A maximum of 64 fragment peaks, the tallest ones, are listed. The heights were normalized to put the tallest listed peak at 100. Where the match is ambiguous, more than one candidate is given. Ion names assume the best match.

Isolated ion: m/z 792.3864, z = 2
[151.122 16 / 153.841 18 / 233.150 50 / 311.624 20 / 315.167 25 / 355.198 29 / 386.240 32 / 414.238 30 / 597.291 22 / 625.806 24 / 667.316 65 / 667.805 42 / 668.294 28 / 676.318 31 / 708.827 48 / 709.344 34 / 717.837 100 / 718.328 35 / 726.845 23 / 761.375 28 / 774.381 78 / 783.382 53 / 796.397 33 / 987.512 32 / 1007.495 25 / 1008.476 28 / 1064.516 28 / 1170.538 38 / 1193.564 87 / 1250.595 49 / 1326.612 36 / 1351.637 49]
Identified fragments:
233.150,y2
315.167,b4
386.240,a5
414.238,b5
597.291,b13^2
667.316,b15-H2O^2
667.805,b15-NH3^2
676.318,b15^2
717.837,b16-H2O^2
718.328,b16-NH3^2
726.845,b16^2
783.382,parent-H2O^2
796.397,b9
1007.495,b11
1064.516,b12
1170.538,y12
1193.564,b13
1250.595,b14
1326.612,y14
1351.637,b15
Proposed peptides: {"TGVGVTGHSPNGEGTTL": "99%"}
Mods: none
Chemical formula: C65H106N20O26
Monoisotopic mass: 1582.7587 Da
Protein match: Dihydrolipoyl dehydrogenase (lpdG, A0A0D8FY79)
Residues: 232-248
Measured neutral mass: 1582.758 Da
Order not fixed by the main ion series: T1-V3, T6-S9, P10-N11

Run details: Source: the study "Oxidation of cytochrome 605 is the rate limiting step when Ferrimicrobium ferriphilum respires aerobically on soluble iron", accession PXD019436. The specimen is from Ferrimicrobium acidiphilum DSM 19497. Sample conditions: strain: DSM 19497; material: cells. The sample was digested using trypsin. Note that the data were acquired on Orbitrap Fusion with HCD fragmentation.